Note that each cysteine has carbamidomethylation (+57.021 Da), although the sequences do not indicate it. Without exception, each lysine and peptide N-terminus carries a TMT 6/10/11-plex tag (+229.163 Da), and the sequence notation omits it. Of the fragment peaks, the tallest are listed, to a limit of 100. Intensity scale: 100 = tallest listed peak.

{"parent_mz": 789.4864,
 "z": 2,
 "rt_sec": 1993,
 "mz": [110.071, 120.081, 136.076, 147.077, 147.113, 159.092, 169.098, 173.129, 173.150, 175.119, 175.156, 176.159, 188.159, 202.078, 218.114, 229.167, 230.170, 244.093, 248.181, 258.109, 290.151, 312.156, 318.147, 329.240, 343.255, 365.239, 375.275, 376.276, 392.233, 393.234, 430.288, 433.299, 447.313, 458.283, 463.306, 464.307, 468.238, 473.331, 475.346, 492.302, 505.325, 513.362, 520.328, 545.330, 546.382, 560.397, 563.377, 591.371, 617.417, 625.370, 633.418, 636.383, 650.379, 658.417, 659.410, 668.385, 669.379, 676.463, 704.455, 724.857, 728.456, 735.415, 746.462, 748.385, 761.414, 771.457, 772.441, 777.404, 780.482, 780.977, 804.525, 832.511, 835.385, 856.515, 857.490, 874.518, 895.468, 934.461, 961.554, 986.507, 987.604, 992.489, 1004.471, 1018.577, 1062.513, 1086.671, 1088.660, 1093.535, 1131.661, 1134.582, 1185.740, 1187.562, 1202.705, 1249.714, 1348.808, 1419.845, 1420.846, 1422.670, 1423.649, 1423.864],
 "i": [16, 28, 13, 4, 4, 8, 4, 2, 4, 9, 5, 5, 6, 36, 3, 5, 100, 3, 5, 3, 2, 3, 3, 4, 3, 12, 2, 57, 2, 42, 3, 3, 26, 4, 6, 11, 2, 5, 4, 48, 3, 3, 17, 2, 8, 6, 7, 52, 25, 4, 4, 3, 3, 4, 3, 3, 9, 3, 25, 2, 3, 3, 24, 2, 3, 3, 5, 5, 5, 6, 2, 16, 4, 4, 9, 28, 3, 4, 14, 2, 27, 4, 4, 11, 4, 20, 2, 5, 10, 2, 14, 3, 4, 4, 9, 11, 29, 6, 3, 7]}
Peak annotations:
230.170: whole tag
376.276: y1
591.371: b3
492.302: b2
393.234: b1
874.518: y6
987.604: y7
447.313: y2
704.455: b4
617.417: y4
746.462: y5
1086.671: y8
832.511: b5
961.554: b6
1185.740: y9
136.076: Y immonium
365.239: a1
464.307: a2
1018.577: b7
1131.661: b8
857.490: y6-17
563.377: a3
780.977: precursor-17(2+)
560.397: y3
780.482: precursor-18(2+)
1202.705: b9
430.288: y2-17
676.463: a4
258.109: internal-QQ(+0.98)
Interpretation: YVVIQQ(+0.98)GIAK
Confidence in the match: 99%
Formula: C68[13C]8H126N14[15N]2O19; Calculated mass: 1576.9594 Da; Error: -0.7 ppm; Share of listed intensity explained: 61%; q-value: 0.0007; Stretches of unproven order: none

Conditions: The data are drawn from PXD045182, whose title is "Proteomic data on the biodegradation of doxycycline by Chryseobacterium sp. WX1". Source organism: Chryseobacterium sp. P567. A doxycycline-degrading bacterium, Chryseobacterium sp. WX1, was studied to understand the molecular basis of doxycycline degradation. Cells were grown in triplicate in degradation medium with or without doxycycline (50 mg/L) for 24 h, and proteomes were compared by TMT-labelled quantitative proteomics, with the pooled TMT sample fractionated into 14 runs. The sample: strain: WX1; material: cells; time: 24 h; medium: doxycycline degradation medium. Digestion protease: trypsin. Instrument = Orbitrap Exploris 480; fragmentation = HCD.